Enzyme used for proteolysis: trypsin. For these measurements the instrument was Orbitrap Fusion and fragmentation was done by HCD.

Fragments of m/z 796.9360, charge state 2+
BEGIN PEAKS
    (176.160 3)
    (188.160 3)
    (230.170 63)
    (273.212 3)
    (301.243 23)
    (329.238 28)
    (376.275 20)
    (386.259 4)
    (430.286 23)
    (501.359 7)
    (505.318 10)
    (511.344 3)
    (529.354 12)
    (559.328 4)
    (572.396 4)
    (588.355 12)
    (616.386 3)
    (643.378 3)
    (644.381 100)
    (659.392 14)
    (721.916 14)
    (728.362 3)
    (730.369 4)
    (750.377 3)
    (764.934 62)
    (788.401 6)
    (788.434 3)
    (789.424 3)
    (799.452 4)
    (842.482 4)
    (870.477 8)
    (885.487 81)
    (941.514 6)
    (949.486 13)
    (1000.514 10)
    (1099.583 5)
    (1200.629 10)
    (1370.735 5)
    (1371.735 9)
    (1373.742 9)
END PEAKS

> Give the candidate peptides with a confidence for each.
{"(+229.16)-VTVDPEAM(+15.99)EK(+229.16)": "almost certain, 99%"}

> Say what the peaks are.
{"376.28": "y1", "505.32": "y2", "949.49": "y6", "329.24": "b1", "430.29": "b2", "529.35": "b3", "644.38": "b4", "870.48": "b6", "941.51": "b7", "588.36": "y3-64", "659.39": "y4-64", "788.43": "y5-64", "885.49": "y6-64", "1000.51": "y7-64", "1099.58": "y8-64", "1200.63": "y9-64", "511.34": "b3-18", "301.24": "a1", "501.36": "a3", "616.39": "a4", "842.48": "a6", "764.93": "prec-64^2+", "230.17": "tag ion"}

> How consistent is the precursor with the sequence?
A theoretical m/z of 796.9339 puts the error at +2.6 ppm.

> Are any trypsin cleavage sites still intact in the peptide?
The peptide contains none.

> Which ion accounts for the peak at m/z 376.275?
Peak at m/z 376.275, assigned y1: the last residue (K), charge 1+.

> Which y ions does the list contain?
y1, y2 and y6.